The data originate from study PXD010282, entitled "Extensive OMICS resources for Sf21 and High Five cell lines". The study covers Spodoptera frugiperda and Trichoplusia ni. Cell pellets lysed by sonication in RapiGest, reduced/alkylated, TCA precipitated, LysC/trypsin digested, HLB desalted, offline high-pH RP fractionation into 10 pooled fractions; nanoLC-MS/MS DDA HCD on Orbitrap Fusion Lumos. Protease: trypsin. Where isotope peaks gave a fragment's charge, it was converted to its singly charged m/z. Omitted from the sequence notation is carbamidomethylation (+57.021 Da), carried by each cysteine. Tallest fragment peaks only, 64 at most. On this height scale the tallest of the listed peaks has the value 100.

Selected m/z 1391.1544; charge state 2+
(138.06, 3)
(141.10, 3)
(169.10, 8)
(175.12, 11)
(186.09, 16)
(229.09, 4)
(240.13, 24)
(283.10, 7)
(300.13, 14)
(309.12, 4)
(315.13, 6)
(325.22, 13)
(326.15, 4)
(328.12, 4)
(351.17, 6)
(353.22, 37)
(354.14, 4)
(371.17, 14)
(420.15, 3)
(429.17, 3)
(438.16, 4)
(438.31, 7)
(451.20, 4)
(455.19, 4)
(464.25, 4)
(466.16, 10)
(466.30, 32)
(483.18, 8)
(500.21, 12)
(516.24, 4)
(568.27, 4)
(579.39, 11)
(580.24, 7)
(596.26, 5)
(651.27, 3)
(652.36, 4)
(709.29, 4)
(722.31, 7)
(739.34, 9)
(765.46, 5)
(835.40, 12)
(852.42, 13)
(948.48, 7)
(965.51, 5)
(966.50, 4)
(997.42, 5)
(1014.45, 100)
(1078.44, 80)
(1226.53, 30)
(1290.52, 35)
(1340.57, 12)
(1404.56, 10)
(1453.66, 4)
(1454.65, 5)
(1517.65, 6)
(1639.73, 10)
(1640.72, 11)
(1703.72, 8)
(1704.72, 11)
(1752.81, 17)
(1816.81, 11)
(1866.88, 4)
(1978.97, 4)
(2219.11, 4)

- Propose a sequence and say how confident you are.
  ANNAEPAALIIGELNPDPNSAEEM[Oxidation]ER, 0.98

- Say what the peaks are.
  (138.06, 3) ?
(141.10, 3) int(PA-CO)
(169.10, 8) int(PA)
(175.12, 11) y1
(186.09, 16) b2
(229.09, 4) int(NN)
(240.13, 24) int(PAA)
(283.10, 7) b3-NH3
(300.13, 14) b3
(309.12, 4) ?
(315.13, 6) int(NAE)
(325.22, 13) ?
(326.15, 4) ?
(328.12, 4) ?
(351.17, 6) ?
(353.22, 37) int(PAAL)
(354.14, 4) b4-NH3
(371.17, 14) b4
(420.15, 3) ?
(429.17, 3) int(NNAE)
(438.16, 4) ?
(438.31, 7) ?
(451.20, 4) y3
(455.19, 4) ?
(464.25, 4) ?
(466.16, 10) ?
(466.30, 32) int(PAALI)
(483.18, 8) b5-NH3
(500.21, 12) b5
(516.24, 4) y4-CH4SO
(568.27, 4) ?
(579.39, 11) int(PAALII)
(580.24, 7) y4
(596.26, 5) ?
(651.27, 3) b7-NH3
(652.36, 4) ?
(709.29, 4) y5
(722.31, 7) b8-NH3
(739.34, 9) b8
(765.46, 5) ?
(835.40, 12) b9-NH3
(852.42, 13) b9
(948.48, 7) b10-NH3
(965.51, 5) b10
(966.50, 4) ?
(997.42, 5) ?
(1014.45, 100) y9-CH4SO
(1078.44, 80) y9
(1226.53, 30) y11-CH4SO
(1290.52, 35) y11
(1340.57, 12) y12-CH4SO
(1404.56, 10) y12
(1453.66, 4) y13-CH4SO
(1454.65, 5) ?
(1517.65, 6) y13
(1639.73, 10) ?
(1640.72, 11) ?
(1703.72, 8) y15
(1704.72, 11) y15 iso1
(1752.81, 17) y16-CH4SO
(1816.81, 11) y16
(1866.88, 4) ?
(1978.97, 4) y18-CH4SO
(2219.11, 4) ?

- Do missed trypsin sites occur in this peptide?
  The peptide contains none.

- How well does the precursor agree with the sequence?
  With a calculated m/z of 1391.1534, the error comes to +0.7 ppm.

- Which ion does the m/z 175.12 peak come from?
  m/z 175.12 is y1: the last residue (R), charge 1+.

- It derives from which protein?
  Patronin-like isoform X1 (LOC118273629, A0A9R0DSF2, Spodoptera frugiperda), residues 1250 to 1275 (other genes whose proteins hold it: 1).